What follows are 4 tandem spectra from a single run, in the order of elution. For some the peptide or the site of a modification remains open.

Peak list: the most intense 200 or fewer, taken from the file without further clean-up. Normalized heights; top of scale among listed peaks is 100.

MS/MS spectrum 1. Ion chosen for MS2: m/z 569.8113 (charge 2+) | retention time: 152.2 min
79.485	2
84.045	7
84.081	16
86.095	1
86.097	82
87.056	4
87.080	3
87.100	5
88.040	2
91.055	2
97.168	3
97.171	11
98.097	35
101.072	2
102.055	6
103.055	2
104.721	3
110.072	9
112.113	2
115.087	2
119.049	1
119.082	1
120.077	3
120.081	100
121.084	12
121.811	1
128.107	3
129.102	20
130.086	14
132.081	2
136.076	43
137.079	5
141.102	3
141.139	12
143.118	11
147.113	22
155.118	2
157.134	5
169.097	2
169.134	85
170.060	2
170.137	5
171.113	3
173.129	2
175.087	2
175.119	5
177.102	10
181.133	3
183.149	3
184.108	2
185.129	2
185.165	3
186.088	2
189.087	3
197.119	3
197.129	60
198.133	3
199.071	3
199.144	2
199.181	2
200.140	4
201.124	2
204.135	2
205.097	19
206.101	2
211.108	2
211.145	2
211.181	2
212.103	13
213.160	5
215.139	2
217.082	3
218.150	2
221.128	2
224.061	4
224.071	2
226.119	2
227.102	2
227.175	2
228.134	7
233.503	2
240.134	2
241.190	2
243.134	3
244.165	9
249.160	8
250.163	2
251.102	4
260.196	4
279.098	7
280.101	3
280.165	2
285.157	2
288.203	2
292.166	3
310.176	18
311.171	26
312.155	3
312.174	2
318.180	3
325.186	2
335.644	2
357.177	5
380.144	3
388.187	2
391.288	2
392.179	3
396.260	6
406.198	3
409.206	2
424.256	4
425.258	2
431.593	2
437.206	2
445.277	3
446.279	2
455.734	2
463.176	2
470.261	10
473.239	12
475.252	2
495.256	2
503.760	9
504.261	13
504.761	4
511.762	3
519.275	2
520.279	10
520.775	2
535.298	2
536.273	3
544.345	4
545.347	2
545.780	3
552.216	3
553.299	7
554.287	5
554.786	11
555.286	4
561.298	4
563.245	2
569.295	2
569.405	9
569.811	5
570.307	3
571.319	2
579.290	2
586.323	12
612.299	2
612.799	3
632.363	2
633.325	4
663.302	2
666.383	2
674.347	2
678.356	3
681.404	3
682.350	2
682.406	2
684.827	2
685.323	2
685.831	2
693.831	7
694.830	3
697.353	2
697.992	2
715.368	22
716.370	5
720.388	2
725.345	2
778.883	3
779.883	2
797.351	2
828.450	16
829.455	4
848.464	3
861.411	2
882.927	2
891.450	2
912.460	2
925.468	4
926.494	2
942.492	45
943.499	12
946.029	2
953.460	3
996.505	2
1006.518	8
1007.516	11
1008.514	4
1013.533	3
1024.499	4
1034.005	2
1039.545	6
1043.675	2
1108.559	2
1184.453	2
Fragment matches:
147.113	y1
310.176	y2
473.239	y3
586.323	y4
715.368	y5
828.450	y6
942.492	y7
1013.533	y8
197.129	b2
311.171	b3
424.256	b4
553.299	b5
666.383	b6
129.102	y1-H2O
130.086	y1-NH3
292.166	y2-H2O
697.353	y5-H2O
925.468	y7-NH3
996.505	y8-NH3
536.273	b5-NH3
98.097	a1
169.134	a2
396.260	a4
561.298	parent-NH3²⁺
569.811	parent²⁺
186.088	internal AN
200.140	internal NI-CO
215.139	internal IE-CO
228.134	internal NI
243.134	internal IE
357.177	internal NIE
388.187	internal ELY-H2O
406.198	internal ELY
470.261	internal NIEL
84.045	immonium E-H2O
84.081	immonium K-NH3
86.097	immonium L/I
87.056	immonium N
102.055	immonium E
136.076	immonium Y
87.100	immonium L/I+i
137.079	immonium Y+i
170.137	a2+i
198.133	b2+i
312.174	b3+i
425.258	b4+i
716.370	y5+i
829.455	y6+i
943.499	y7+i
Putative peptide: [Delta:H(2)C(2)]-VANIELYYK
Confidence in the match: tentative
Lower-ranked matches: none

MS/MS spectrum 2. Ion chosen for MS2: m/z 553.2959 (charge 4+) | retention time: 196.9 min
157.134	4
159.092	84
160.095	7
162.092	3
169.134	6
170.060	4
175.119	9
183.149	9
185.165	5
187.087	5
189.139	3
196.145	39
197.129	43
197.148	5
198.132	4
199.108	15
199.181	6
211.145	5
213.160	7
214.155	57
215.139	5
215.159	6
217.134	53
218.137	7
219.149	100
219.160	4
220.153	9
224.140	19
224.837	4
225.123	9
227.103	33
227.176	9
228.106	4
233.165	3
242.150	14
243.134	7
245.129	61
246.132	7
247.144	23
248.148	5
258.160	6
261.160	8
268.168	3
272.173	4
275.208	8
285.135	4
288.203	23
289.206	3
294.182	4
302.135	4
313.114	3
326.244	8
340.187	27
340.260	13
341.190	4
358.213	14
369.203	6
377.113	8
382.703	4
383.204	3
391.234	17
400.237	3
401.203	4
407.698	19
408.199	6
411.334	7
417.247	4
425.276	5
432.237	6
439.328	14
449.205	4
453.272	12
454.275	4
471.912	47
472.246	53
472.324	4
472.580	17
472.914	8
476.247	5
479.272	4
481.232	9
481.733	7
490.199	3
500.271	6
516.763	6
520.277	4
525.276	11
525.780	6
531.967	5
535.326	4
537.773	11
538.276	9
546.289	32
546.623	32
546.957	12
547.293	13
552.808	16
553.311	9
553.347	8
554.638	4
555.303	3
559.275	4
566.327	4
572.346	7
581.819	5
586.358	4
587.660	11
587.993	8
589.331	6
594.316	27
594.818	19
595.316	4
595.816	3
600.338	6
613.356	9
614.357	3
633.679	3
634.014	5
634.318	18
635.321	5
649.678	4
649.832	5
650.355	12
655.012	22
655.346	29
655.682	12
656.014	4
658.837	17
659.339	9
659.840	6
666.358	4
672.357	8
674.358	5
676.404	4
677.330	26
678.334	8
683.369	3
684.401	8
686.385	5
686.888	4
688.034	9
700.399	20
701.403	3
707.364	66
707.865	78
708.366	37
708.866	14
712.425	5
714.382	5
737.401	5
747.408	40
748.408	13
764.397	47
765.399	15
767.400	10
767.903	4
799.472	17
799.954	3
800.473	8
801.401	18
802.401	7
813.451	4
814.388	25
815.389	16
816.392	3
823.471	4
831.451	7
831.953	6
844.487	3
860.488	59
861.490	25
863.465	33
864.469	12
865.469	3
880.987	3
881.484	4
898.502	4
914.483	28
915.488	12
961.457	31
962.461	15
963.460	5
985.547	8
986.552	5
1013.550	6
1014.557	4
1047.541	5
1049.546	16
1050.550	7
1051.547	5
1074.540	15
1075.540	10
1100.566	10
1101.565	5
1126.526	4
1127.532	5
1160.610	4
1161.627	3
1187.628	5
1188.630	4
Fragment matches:
275.208	y2
535.326	y4
268.168	y4²⁺
650.355	y5
764.397	y6
382.703	y6²⁺
863.465	y7
432.237	y7²⁺
1049.546	y8
525.276	y8²⁺
581.819	y9²⁺
767.400	y12²⁺
831.451	y13²⁺
880.987	y14²⁺
587.660	y14³⁺
655.012	y16³⁺
688.034	y17³⁺
247.144	b2
449.205	b4
1047.541	b9
1160.610	b10
586.358	y5-CH4SO
700.399	y6-CH4SO
799.472	y7-CH4SO
400.237	y7-CH4SO²⁺
985.547	y8-CH4SO
516.763	y8-NH3²⁺
714.382	b12-H2O²⁺
219.149	a2
302.135	internal VSD
377.113	internal NDM[Oxidation]
401.203	internal VSDV
490.199	internal NDM[Oxidation]I
500.271	internal KELE
159.092	immonium W
160.095	immonium W+i
220.153	a2+i
248.148	b2+i
383.204	y6²⁺+i
525.780	y8²⁺+i
587.993	y14³⁺+i
655.346	y16³⁺+i
655.682	y16³⁺+2i
656.014	y16³⁺+3i
701.403	y6-CH4SO+i
765.399	y6+i
767.903	y12²⁺+i
800.473	y7-CH4SO+i
831.953	y13²⁺+i
864.469	y7+i
865.469	y7+2i
881.484	y14²⁺+i
986.552	y8-CH4SO+i
1050.550	y8+i
1051.547	y8+2i
Putative peptide: FVSDVKELELWVNDM[Oxidation]IKK picked at isotope +1
Confidence in the match: confident
Lower-ranked matches: none
Formula: C101H161N23O30S; Backbone bonds with an ion: 12 of 17

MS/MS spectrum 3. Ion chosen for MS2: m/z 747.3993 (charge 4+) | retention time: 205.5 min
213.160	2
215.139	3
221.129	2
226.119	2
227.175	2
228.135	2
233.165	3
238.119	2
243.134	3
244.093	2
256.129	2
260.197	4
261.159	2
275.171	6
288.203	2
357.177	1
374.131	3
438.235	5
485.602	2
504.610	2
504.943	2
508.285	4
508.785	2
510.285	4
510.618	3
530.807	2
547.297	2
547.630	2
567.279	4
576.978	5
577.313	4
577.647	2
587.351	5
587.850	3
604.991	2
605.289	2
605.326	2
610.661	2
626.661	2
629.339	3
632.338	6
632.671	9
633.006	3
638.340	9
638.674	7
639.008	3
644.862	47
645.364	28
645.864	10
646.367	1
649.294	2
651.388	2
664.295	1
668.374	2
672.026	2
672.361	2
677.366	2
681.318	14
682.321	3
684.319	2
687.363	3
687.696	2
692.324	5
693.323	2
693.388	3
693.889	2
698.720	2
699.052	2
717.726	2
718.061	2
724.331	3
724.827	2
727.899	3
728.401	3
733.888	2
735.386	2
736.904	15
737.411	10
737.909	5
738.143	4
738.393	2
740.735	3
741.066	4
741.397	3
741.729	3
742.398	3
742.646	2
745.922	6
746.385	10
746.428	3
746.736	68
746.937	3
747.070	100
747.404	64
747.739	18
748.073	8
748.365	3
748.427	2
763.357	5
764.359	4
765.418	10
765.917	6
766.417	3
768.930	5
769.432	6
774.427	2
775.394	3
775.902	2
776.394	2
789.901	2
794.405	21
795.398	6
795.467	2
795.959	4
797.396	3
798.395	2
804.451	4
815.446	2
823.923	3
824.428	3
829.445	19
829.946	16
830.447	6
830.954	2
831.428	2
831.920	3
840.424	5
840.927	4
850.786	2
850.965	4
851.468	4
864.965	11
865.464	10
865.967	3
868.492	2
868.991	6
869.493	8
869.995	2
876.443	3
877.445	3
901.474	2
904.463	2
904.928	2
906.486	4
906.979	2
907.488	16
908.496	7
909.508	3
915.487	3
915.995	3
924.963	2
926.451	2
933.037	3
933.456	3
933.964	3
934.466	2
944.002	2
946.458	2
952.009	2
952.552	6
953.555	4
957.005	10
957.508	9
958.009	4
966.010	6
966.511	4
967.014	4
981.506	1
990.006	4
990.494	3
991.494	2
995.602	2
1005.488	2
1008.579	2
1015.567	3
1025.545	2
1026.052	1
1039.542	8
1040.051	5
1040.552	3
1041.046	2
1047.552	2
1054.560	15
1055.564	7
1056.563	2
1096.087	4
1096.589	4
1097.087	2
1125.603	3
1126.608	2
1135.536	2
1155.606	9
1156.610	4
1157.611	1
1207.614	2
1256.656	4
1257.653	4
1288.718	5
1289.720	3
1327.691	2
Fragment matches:
275.171	y3
438.235	y4
567.279	y5
681.318	y6
794.405	y7
907.488	y8
1054.560	y9
1155.606	y10
1256.656	y11
1327.691	y12
530.807	b8²⁺
587.351	b9²⁺
1288.718	b10
644.862	b10²⁺
693.388	b11²⁺
736.904	b12²⁺
765.418	b13²⁺
829.445	b14²⁺
864.965	b15²⁺
576.978	b15³⁺
915.487	b16²⁺
610.661	b16³⁺
966.010	b17²⁺
1039.542	b18²⁺
1096.087	b19²⁺
664.295	y6-NH3
840.424	y16-NH3²⁺
727.899	b12-H2O²⁺
906.486	b16-H2O²⁺
957.005	b17-H2O²⁺
742.646	parent-NH3⁴⁺
227.175	internal LI
228.135	internal LN
233.165	internal FL-CO
244.093	internal NE
261.159	internal FL
357.177	internal LNE
577.313	b15³⁺+i
577.647	b15³⁺+2i
587.850	b9²⁺+i
645.364	b10²⁺+i
645.864	b10²⁺+2i
646.367	b10²⁺+3i
682.321	y6+i
693.889	b11²⁺+i
728.401	b12-H2O²⁺+i
737.411	b12²⁺+i
737.909	b12²⁺+2i
765.917	b13²⁺+i
766.417	b13²⁺+2i
829.946	b14²⁺+i
830.447	b14²⁺+2i
830.954	b14²⁺+3i
840.927	y16-NH3²⁺+i
865.464	b15²⁺+i
865.967	b15²⁺+2i
908.496	y8+i
909.508	y8+2i
915.995	b16²⁺+i
957.508	b17-H2O²⁺+i
958.009	b17-H2O²⁺+2i
966.511	b17²⁺+i
967.014	b17²⁺+2i
1040.051	b18²⁺+i
1040.552	b18²⁺+2i
1041.046	b18²⁺+3i
1055.564	y9+i
1056.563	y9+2i
1096.589	b19²⁺+i
1097.087	b19²⁺+2i
1156.610	y10+i
1157.611	y10+2i
1257.653	y11+i
1289.720	b10+i
Putative peptide: RFNRYPLIIDPSGQATTFLLNEYAGK picked at isotope +2
Confidence in the match: confident
Lower-ranked matches: none
Formula: C137H210N36O39; Backbone bonds with an ion: 16 of 25

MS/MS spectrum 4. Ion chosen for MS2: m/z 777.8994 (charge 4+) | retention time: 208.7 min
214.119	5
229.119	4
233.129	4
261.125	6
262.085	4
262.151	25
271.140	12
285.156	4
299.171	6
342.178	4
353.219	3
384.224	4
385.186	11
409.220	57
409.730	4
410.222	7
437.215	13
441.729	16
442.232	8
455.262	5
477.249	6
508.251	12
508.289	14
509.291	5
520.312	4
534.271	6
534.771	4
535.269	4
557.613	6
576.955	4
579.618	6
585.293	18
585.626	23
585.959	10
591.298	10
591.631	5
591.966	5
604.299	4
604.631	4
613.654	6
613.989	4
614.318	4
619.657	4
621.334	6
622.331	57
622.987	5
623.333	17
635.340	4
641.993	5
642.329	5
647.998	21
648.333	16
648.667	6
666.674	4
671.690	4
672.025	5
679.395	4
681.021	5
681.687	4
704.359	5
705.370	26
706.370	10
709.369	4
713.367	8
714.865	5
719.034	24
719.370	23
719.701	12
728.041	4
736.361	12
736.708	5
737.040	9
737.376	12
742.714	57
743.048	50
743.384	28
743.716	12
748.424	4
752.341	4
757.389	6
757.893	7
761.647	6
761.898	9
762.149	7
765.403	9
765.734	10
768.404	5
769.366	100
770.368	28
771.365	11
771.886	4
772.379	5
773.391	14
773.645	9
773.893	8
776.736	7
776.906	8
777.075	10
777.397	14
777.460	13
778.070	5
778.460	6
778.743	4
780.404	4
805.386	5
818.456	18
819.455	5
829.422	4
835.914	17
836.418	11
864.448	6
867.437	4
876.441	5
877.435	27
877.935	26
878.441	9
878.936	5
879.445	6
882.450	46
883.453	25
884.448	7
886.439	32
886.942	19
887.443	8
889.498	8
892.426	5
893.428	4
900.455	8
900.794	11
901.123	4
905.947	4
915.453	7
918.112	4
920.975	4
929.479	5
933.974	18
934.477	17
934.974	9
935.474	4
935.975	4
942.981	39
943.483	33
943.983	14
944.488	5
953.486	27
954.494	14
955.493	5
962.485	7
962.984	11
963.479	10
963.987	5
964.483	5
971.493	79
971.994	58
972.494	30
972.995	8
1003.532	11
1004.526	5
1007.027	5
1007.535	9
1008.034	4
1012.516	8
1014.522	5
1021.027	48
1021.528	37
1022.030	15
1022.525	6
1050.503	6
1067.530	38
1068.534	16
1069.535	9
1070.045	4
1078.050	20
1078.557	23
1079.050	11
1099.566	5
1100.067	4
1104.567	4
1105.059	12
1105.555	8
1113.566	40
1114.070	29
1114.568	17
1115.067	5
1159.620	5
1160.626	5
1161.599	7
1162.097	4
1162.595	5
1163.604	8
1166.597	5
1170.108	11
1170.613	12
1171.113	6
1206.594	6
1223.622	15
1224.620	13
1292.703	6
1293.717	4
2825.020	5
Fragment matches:
262.151	y2
409.220	y3
508.289	y4
622.331	y5
769.366	y6
385.186	y6²⁺
882.450	y7
441.729	y7²⁺
953.486	y8
477.249	y8²⁺
1067.530	y9
534.271	y9²⁺
1166.597	y10
1223.622	y11
229.119	b2
437.215	b4
508.251	b5
621.334	b6
736.361	b7
1163.604	b11
714.865	b13²⁺
771.886	b14²⁺
835.914	b15²⁺
557.613	b15³⁺
886.439	b16²⁺
591.298	b16³⁺
942.981	b17²⁺
971.493	b18²⁺
647.998	b18³⁺
1021.027	b19²⁺
681.021	b19³⁺
1078.050	b20²⁺
719.034	b20³⁺
1113.566	b21²⁺
742.714	b21³⁺
1170.108	b22²⁺
780.404	b22³⁺
829.422	b23³⁺
867.437	b24³⁺
900.455	b25³⁺
705.370	y6-CH4SO
752.341	y6-NH3
818.456	y7-CH4SO
409.730	y7-CH4SO²⁺
1003.532	y9-CH4SO
1050.503	y9-NH3
1159.620	y11-CH4SO
1206.594	y11-NH3
877.435	b16-H2O²⁺
933.974	b17-H2O²⁺
962.485	b18-H2O²⁺
962.984	b18-NH3²⁺
1012.516	b19-NH3²⁺
1104.567	b21-H2O²⁺
1105.059	b21-NH3²⁺
1161.599	b22-NH3²⁺
761.647	parent-CH4SO⁴⁺
773.391	parent-NH3⁴⁺
214.119	internal VN
233.129	internal LM[Oxidation]-CO
261.125	internal LM[Oxidation]
262.085	internal M[Oxidation]N
271.140	internal GVN
285.156	internal VNA
299.171	internal NAL
342.178	internal GVNA
384.224	internal IGVN
410.222	y3+i
442.232	y7²⁺+i
509.291	y4+i
534.771	y9²⁺+i
535.269	y9²⁺+2i
591.631	b16³⁺+i
591.966	b16³⁺+2i
623.333	y5+i
648.333	b18³⁺+i
648.667	b18³⁺+2i
706.370	y6-CH4SO+i
719.370	b20³⁺+i
719.701	b20³⁺+2i
743.048	b21³⁺+i
743.384	b21³⁺+2i
743.716	b21³⁺+3i
761.898	parent-CH4SO⁴⁺+i
762.149	parent-CH4SO⁴⁺+2i
770.368	y6+i
771.365	y6+2i
773.645	parent-NH3⁴⁺+i
773.893	parent-NH3⁴⁺+2i
819.455	y7-CH4SO+i
836.418	b15²⁺+i
877.935	b16-H2O²⁺+i
878.441	b16-H2O²⁺+2i
878.936	b16-H2O²⁺+3i
883.453	y7+i
886.942	b16²⁺+i
887.443	b16²⁺+2i
900.794	b25³⁺+i
901.123	b25³⁺+2i
934.477	b17-H2O²⁺+i
934.974	b17-H2O²⁺+2i
935.474	b17-H2O²⁺+3i
943.483	b17²⁺+i
943.983	b17²⁺+2i
944.488	b17²⁺+3i
954.494	y8+i
955.493	y8+2i
963.479	b18-NH3²⁺+i
963.987	b18-NH3²⁺+2i
964.483	b18-NH3²⁺+3i
971.994	b18²⁺+i
972.494	b18²⁺+2i
972.995	b18²⁺+3i
1021.528	b19²⁺+i
1022.030	b19²⁺+2i
1022.525	b19²⁺+3i
1068.534	y9+i
1069.535	y9+2i
1078.557	b20²⁺+i
1079.050	b20²⁺+2i
1105.555	b21-NH3²⁺+i
1114.070	b21²⁺+i
1114.568	b21²⁺+2i
1115.067	b21²⁺+3i
1160.626	y11-CH4SO+i
1162.097	b22-NH3²⁺+i
1162.595	b22-NH3²⁺+2i
1170.613	b22²⁺+i
1171.113	b22²⁺+2i
1224.620	y11+i
Putative peptide: DLAHALDKLADHQNQTIGVNALM[Oxidation]NVFSR picked at isotope +1
Confidence in the match: confident
Lower-ranked matches: none
Formula: C133H215N41O43S; Backbone bonds with an ion: 20 of 27

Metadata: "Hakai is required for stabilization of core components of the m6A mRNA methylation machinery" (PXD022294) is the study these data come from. Sample source (organism): Drosophila melanogaster. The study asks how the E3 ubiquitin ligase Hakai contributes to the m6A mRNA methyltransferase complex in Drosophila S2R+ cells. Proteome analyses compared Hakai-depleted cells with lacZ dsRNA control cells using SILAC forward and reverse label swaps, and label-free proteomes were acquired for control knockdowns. S2R+ cells depleted by dsRNA over 6 days, MG132 for 6 h before RIPA lysis; SILAC heavy/light lysates mixed 1:1, in-gel trypsin digestion, C18 StageTips; LC-MS/MS on Q Exactive Plus, MaxQuant quantification. The sample: strain: S2R+; material: cells; genotype: control knockdown (lacZ dsRNA). Digestion: trypsin. Instrument: Q Exactive Plus; fragmentation: HCD.